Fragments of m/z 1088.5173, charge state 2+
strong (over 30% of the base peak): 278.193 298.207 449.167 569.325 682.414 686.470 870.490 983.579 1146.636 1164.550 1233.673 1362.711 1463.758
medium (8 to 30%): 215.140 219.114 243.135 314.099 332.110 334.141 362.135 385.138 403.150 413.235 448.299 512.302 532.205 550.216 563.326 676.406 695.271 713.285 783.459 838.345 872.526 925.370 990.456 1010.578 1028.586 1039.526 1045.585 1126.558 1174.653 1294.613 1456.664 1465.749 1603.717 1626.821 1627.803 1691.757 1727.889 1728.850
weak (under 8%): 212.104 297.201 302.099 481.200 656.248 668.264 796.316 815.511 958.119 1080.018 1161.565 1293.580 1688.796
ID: FADDTYTESYISTIGVDFK[Label:2H(4)]
How sure: 99%
Mods: a SILAC label on K19 | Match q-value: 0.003 | Precursor neutral mass: 2175.020 Da | Order not fixed by the main ion series: F1-A2, F18-K19
Peak identities:
y2: 298.207
y3: 413.235
y4: 512.302
y5: 569.325
y6: 682.414
y7: 783.459
y8: 870.490
y9: 983.579
y10: 1146.636
y11: 1233.673
y12: 1362.711
y13: 1463.758
y14: 1626.821
y15: 1727.889
b2: 219.114
b3: 334.141
b4: 449.167
b5: 550.216
b6: 713.285
b5-18: 532.205
b6-18: 695.271
b7-18: 796.316
b8-18: 925.370
precursor-17^2+: 1080.018
TI internal: 215.140
ADD internal: 302.099
DDT-18 internal: 314.099
DDT internal: 332.110
ADDT internal: 403.150

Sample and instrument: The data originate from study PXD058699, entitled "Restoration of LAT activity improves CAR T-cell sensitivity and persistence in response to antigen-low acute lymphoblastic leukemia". The sample derives from Homo sapiens. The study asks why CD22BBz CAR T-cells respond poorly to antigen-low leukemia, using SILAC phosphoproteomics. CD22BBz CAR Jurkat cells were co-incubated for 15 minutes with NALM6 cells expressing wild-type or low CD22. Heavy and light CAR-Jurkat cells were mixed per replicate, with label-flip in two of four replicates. Enzyme: trypsin. Acquisition was done on Q Exactive HF-X. Fragment m/z values are singly charged equivalents where a charge could be assigned, and as recorded otherwise.